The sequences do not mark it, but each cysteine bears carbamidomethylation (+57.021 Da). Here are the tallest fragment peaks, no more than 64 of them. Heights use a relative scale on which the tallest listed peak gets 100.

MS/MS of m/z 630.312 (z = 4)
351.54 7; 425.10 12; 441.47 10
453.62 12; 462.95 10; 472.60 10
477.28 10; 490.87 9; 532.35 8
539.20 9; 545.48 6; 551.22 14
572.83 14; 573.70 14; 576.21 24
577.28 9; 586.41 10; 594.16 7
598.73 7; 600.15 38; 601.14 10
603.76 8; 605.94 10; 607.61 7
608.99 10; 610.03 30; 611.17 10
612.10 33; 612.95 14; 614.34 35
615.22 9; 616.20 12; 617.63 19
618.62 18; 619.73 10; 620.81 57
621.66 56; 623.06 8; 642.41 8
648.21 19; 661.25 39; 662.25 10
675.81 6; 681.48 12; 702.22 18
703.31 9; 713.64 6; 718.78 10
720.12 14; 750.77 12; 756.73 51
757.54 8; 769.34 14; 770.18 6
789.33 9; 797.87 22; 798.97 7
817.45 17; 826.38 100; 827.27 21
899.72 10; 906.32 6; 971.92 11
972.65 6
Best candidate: HIILVGSM(ox)GGTDPNHHLNSFGNGK
Conf.: fairly confident, 90%
Mods: oxidation on M8; Chemical formula: C108H168N34O34S; Monoisotopic mass: 2517.2183 Da; Matched intensity: 30%; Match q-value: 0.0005; Source protein: NAD(P)-binding domain-containing protein (KP509_09G003700, A0A8T2TXJ9); Position in protein: 129-152
What each peak is:
y12³⁺: 441.47
b9²⁺: 462.95
b4: 477.28
y15³⁺: 532.35
b5: 576.21
b5 M+1: 577.28
y12²⁺: 661.25
y13²⁺: 718.78
y22³⁺: 756.73
y14²⁺: 769.34
y15²⁺: 797.87
y16²⁺: 826.38
y19²⁺: 971.92

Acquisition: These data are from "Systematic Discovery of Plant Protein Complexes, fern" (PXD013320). The origin of the sample is Ceratopteris richardii. Sample details: run type: fraction series; material: frond extract; extract: native extract, size exclusion chromatography. Peptides were generated by digestion with trypsin. MS instrument: Orbitrap Fusion. Fragments were measured at unit resolution, so match them within 0.5 m/z.